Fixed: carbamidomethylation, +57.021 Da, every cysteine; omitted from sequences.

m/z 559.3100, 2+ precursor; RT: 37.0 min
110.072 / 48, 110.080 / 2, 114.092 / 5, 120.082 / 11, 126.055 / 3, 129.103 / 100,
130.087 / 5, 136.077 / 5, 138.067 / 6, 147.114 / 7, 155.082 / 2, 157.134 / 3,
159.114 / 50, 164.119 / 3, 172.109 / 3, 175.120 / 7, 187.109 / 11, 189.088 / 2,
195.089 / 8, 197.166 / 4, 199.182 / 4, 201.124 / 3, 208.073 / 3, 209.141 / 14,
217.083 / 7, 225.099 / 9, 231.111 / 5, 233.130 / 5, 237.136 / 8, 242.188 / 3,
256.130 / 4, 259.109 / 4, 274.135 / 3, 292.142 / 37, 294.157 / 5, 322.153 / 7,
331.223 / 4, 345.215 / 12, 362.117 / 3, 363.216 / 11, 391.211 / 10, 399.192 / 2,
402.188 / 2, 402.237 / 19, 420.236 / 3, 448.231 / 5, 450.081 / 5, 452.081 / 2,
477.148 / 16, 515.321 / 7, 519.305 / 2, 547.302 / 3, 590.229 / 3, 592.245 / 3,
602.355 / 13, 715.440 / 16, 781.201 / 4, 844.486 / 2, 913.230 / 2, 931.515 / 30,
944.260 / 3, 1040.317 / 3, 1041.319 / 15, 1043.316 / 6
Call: SVSELSLGPTK - 99%
Molecular formula: C48H84N12O18
Theoretical neutral mass: 1116.6027 Da
Error: +2.5 ppm
Ions assigned:
y1-H2O	129.103
y1-NH3	130.087
y1	147.114
a2	159.114
b2	187.109
b3-H2O	256.130
y3	345.215
y4	402.237
y5	515.321
y6	602.355
y7	715.440
y8	844.486
y9	931.515

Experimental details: The sample was obtained from Homo sapiens. Fragmentation was carried out by HCD.